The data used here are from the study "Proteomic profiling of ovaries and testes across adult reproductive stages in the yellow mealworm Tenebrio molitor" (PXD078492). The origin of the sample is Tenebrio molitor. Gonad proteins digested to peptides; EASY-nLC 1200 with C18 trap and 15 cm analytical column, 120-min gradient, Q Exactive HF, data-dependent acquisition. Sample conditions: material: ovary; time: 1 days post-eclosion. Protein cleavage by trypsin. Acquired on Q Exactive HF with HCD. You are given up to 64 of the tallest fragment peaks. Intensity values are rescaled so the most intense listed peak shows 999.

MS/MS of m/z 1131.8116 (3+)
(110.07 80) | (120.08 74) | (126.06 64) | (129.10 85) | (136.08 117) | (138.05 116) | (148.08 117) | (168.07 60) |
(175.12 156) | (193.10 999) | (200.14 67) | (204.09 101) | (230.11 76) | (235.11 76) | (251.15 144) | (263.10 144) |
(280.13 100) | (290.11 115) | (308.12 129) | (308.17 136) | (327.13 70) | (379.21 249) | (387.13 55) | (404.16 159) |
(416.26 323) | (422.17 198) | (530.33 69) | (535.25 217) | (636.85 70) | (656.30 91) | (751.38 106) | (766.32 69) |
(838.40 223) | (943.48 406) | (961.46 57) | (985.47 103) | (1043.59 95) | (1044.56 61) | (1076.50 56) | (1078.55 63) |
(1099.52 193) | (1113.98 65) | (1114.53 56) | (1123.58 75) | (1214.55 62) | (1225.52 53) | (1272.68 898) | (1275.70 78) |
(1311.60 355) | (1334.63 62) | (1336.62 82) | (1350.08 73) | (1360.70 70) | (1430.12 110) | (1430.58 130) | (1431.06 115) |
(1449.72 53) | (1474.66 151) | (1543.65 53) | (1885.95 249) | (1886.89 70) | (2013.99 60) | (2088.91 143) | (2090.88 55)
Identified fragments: 110.07 is imm. H, 120.08 is imm. F, 136.08 is imm. Y, 175.12 is y1+, 193.10 is a1+, 235.11 is internal FS, 280.13 is a2+, 290.11 is b2-H2O+, 308.12 is b2+, 327.13 is internal PDN, 404.16 is b3-H2O+, 416.26 is y4+, 422.17 is b3+, 535.25 is b4+, 656.30 is y12++, 751.38 is y7+, 766.32 is b6+, 838.40 is y8+, 985.47 is y9+, 1099.52 is y10+, 1214.55 is y11+, 1311.60 is y12+, 1350.08 is y23++, 1430.12 is y24++, 1474.66 is y13+, 1543.65 is y26++, 2088.91 is y18+
ID: [+57.0215]-YSNLC[+57.0215]ALC[+57.0215]EHPEIC[+57.0215]DYPDNFSGYDGALR [more likely than not]
Observed mass: 3392.413 Da